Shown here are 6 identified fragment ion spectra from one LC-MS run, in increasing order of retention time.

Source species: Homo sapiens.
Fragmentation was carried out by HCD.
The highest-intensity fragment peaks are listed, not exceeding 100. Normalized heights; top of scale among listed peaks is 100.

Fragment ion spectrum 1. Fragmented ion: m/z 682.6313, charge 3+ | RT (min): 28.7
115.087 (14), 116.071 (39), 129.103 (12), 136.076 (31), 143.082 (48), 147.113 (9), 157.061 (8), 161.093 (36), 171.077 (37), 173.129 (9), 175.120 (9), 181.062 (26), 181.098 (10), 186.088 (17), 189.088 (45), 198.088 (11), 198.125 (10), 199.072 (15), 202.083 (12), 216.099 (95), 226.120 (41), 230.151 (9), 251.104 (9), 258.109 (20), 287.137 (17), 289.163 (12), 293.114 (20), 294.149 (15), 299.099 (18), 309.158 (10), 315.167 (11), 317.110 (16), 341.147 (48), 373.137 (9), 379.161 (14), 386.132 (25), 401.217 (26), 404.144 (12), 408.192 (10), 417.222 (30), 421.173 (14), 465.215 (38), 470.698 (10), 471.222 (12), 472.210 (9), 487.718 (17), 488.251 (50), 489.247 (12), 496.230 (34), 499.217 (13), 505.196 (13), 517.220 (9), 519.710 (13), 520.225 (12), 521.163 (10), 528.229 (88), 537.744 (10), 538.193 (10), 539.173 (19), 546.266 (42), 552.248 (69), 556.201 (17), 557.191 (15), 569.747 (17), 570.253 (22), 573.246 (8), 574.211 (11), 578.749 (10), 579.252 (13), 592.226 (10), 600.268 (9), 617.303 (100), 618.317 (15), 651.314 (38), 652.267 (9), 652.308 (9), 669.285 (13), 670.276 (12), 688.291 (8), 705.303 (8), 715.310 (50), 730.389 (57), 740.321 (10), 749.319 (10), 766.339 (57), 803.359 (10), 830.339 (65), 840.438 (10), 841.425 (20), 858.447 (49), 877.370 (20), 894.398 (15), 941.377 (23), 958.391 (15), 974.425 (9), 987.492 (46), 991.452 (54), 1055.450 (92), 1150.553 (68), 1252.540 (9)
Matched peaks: y1 +K = 147.113 | y2 +M(ox) = 294.149 | y3 +N = 408.192 | y4 +G = 465.215 | y5 +S = 552.248 | y6 +Y = 715.310 | y7 +D = 830.339 | y8 +Q = 958.391 | y9 +P = 1055.450 | y9^2 = 528.229 | y10^2 +T = 578.749 | b2 +ST = 189.088 | b5 +SDN = 505.196 | b6 +S = 592.226 | b7 +I = 705.303 | y1-H2O = 129.103 | y2-CH4SO = 230.151 | y4-CH4SO = 401.217 | y5-CH4SO = 488.251 | y6-CH4SO = 651.314 | y7-CH4SO = 766.339 | y8-CH4SO = 894.398 | y8-NH3 = 941.377 | y8-H2O^2 = 470.698 | y9-CH4SO = 991.452 | y9-CH4SO^2 = 496.230 | y9-NH3^2 = 519.710 | y10-H2O^2 = 569.747 | y11-H2O = 1252.540 | y16-NH3^2 = 877.370 | b2-H2O = 171.077 | b3-H2O = 258.109 | b4-H2O = 373.137 | b6-H2O = 574.211 | a2 = 161.093 | ANT internal = 287.137 | SDN-H2O internal = 299.099 | NSI internal = 315.167 | SDN internal = 317.110 | PQD internal = 341.147 | SDNS internal = 404.144 | immonium Y = 136.076 | y10-H2O^2 iso1 = 570.253 | y10^2 iso1 = 579.252
Putative peptide: STSDNSIANTPQDYSGNM(ox)K
How sure: very high
Alternatives: none
Modifications: oxidation on M18; Taxon: Homo sapiens

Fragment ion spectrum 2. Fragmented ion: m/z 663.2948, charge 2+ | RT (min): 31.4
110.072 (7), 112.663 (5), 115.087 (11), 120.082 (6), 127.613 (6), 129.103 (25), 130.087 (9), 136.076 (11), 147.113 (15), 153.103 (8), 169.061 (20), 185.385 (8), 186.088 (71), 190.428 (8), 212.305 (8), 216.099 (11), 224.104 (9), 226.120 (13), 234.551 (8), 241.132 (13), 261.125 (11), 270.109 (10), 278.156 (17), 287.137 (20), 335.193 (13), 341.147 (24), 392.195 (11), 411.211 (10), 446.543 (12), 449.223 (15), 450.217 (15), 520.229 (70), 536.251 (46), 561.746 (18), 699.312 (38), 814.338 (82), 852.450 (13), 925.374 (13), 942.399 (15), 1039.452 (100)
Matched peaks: y1 +K = 147.113 | y2 +M = 278.156 | y3 +N = 392.195 | y4 +G = 449.223 | y5 +S = 536.251 | y6 +Y = 699.312 | y7 +D = 814.338 | y8 +Q = 942.399 | y9 +P = 1039.452 | y9^2 = 520.229 | b2 +AN = 186.088 | b3 +T = 287.137 | y1-H2O = 129.103 | y1-NH3 = 130.087 | y2-NH3 = 261.125 | y8-NH3 = 925.374 | y10-H2O^2 = 561.746 | b2-NH3 = 169.061 | b3-NH3 = 270.109 | NT internal = 216.099 | PQ internal = 226.120 | PQD internal = 341.147 | immonium Y = 136.076
Putative peptide: ANTPQDYSGNMK
How sure: very high
Alternatives: none
Modifications: none; Taxon: Homo sapiens

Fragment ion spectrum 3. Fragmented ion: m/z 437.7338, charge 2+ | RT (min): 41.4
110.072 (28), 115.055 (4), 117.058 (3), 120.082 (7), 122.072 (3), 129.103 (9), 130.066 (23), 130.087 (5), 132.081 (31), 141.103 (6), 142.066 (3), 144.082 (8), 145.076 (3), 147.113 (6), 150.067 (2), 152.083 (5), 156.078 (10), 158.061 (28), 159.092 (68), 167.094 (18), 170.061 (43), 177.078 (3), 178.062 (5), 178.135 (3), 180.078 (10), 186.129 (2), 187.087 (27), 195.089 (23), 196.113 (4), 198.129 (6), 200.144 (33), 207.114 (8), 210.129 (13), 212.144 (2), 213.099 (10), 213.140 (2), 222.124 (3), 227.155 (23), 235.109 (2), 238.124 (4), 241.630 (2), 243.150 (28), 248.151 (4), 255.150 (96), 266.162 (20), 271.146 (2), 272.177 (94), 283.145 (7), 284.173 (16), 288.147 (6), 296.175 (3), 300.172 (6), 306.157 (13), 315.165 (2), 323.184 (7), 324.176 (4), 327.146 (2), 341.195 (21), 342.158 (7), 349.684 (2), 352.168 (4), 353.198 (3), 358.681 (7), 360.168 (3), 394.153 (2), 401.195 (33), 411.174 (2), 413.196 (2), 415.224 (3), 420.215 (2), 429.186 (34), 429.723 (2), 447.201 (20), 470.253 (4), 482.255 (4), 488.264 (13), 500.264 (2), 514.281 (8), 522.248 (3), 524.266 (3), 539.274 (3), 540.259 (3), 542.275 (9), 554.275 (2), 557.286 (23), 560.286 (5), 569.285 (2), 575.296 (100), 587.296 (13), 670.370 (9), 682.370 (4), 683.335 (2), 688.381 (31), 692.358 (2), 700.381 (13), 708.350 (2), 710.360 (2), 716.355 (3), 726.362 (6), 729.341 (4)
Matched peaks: y1 +K = 147.113 | y2 +H = 284.173 | y3 +G = 341.195 | y4 +F = 488.264 | y5 +S = 575.296 | y6 +I = 688.381 | b2 +WI = 300.172 | y1-H2O = 129.103 | y1-NH3 = 130.087 | y2-H2O = 266.162 | y3-H2O = 323.184 | y4-H2O = 470.253 | y5-H2O = 557.286 | y6-H2O = 670.370 | a2 = 272.177 | FGH internal = 342.158 | immonium H = 110.072 | immonium F = 120.082 | immonium W = 159.092
Putative peptide: WISFGHK
How sure: very high
Alternatives: none
Modifications: none

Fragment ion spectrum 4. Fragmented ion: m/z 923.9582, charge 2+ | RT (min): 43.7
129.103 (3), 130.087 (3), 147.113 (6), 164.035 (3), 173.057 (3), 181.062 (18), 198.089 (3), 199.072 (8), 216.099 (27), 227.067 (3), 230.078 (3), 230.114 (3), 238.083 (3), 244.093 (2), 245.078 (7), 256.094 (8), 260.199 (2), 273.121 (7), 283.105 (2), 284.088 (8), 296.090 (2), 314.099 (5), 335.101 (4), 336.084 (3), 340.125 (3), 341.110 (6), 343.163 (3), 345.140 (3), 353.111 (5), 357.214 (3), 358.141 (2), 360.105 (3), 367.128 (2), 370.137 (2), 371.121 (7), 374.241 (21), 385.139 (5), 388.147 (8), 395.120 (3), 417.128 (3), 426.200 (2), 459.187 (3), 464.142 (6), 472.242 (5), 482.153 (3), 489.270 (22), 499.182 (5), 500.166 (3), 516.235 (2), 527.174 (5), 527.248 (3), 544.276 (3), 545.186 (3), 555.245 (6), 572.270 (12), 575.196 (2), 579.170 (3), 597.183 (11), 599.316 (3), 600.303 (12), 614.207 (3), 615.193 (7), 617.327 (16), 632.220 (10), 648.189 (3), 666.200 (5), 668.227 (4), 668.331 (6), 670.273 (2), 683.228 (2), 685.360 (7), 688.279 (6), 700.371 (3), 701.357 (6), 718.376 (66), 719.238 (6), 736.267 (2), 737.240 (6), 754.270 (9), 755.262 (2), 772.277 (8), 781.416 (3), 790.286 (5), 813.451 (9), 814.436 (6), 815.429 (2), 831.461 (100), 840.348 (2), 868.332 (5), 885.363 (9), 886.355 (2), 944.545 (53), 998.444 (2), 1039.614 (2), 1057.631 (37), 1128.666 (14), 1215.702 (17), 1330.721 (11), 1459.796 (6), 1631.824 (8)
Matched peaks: y1 +K = 147.113 | y2 +L = 260.199 | y3 +N = 374.241 | y4 +D = 489.270 | y5 +Q = 617.327 | y6 +T = 718.376 | y7 +L = 831.461 | y8 +I = 944.545 | y9 +L = 1057.631 | y10 +A = 1128.666 | y11 +S = 1215.702 | y12 +D = 1330.721 | y15 +GDE = 1631.824 | b2 +SQ = 216.099 | b3 +G = 273.121 | b4 +D = 388.147 | b6 +ED = 632.220 | b8 +SA = 790.286 | y1-H2O = 129.103 | y1-NH3 = 130.087 | y3-NH3 = 357.214 | y4-NH3 = 472.242 | y5-H2O = 599.316 | y5-NH3 = 600.303 | y6-H2O = 700.371 | y6-NH3 = 701.357 | y7-H2O = 813.451 | y7-NH3 = 814.436 | y9-H2O = 1039.614 | b2-H2O = 198.089 | b2-NH3 = 199.072 | b3-NH3 = 256.094 | b4-H2O = 370.137 | b4-NH3 = 371.121 | b5-H2O = 499.182 | b5-NH3 = 500.166 | b6-H2O = 614.207 | b6-NH3 = 615.193 | b8-H2O = 772.277 | b9-H2O = 885.363 | b9-NH3 = 886.355 | b10-H2O = 998.444 | GD internal = 173.057 | DE-H2O internal = 227.067 | DN internal = 230.078 | TQ internal = 230.114 | QD internal = 244.093 | DE internal = 245.078 | DNL internal = 343.163 | TQD internal = 345.140 | DED internal = 360.105 | GDED internal = 417.128 | TQDN internal = 459.187
Putative peptide: SQGDEDSALILTQDNLK
How sure: very high
Alternatives: none
Modifications: none; Taxon: Homo sapiens

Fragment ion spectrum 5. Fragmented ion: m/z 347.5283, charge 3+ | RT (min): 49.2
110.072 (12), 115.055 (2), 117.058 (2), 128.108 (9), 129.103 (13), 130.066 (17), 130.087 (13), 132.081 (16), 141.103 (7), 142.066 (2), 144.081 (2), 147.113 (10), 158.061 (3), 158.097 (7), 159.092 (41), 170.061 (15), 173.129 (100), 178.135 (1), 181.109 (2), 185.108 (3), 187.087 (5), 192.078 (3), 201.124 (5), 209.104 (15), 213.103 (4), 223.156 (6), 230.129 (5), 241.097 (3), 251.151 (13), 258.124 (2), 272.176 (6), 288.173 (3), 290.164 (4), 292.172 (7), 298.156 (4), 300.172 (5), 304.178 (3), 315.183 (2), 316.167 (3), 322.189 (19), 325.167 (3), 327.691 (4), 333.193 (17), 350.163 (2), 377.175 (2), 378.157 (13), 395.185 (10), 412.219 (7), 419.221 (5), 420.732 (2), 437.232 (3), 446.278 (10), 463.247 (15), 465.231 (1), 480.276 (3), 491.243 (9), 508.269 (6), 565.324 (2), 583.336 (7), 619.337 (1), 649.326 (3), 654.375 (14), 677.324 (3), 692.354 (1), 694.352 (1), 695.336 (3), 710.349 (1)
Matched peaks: y1 +K = 147.113 | y2 +W = 333.193 | y3 +L = 446.278 | y4 +H = 583.336 | y4^2 = 292.172 | y5 +A = 654.375 | y5^2 = 327.691 | y6^2 +W = 420.732 | b2 +SL = 201.124 | b5^2 +WAH = 298.156 | y1-H2O = 129.103 | y1-NH3 = 130.087 | y2-H2O = 315.183 | y2-NH3 = 316.167 | y4-H2O = 565.324 | y6-NH3^2 = 412.219 | a2 = 173.129 | AH-CO internal = 181.109 | AH internal = 209.104 | HL-CO internal = 223.156 | WA-CO internal = 230.129 | HL internal = 251.151 | WA internal = 258.124 | LW-CO internal = 272.176 | LW internal = 300.172 | AHL internal = 322.189 | WAH internal = 395.185 | HLW internal = 437.232 | LWAH internal = 508.269 | immonium H = 110.072 | immonium W = 159.092
Putative peptide: SLWAHLWK
How sure: very high
Alternatives: none
Modifications: none; Taxon: Homo sapiens

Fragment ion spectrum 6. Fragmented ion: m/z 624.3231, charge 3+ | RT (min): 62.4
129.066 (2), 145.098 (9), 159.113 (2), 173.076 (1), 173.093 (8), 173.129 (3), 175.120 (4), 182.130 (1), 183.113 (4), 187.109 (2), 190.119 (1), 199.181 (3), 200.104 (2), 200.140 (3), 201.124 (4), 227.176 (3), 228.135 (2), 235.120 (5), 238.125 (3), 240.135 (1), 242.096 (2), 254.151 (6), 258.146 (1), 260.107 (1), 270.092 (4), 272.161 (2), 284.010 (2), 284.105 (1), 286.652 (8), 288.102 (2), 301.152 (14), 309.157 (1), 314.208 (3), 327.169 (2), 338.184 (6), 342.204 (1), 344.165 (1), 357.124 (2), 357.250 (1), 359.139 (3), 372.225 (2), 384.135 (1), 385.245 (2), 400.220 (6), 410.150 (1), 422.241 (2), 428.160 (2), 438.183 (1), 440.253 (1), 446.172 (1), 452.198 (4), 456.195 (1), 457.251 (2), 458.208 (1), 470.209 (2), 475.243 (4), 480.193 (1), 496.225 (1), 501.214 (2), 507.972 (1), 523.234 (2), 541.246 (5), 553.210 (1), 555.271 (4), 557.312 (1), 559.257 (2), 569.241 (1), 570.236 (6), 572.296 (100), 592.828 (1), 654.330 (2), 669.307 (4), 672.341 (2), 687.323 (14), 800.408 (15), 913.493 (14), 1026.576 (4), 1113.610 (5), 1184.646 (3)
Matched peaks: y1 +R = 175.120 | y2 +Y = 338.184 | y3 +H = 475.243 | y3^2 = 238.125 | y4 +P = 572.296 | y4^2 = 286.652 | y5^2 +D = 344.165 | y6 +L = 800.408 | y7 +L = 913.493 | y7^2 = 457.251 | y8 +L = 1026.576 | y9 +S = 1113.610 | y9^2 = 557.312 | y10^2 +A = 592.828 | b4 = 501.214 | b11 = 1184.646 | y4-NH3 = 555.271 | b5-H2O = 570.236 | b6-H2O = 669.307 | SV-CO internal = 159.113 | SL-CO internal = 173.129 | SL-H2O internal = 183.113 | SV internal = 187.109 | LL-CO internal = 199.181 | QV-CO internal = 200.140 | SL internal = 201.124 | LL internal = 227.176 | QV internal = 228.135 | PH internal = 235.120 | SVA-H2O internal = 240.135 | ASL-H2O internal = 254.151 | SVA internal = 258.146 | VC(cam) internal = 260.107 | ASL internal = 272.161 | SLL internal = 314.208 | LLD internal = 342.204 | ASLL internal = 385.245
Putative peptide: (ac)-AQVC(cam)SVASLLLDPHYR
How sure: very high
Alternatives: none
Modifications: acetylation on the N-terminus and carbamidomethylation on C4; Taxon: Homo sapiens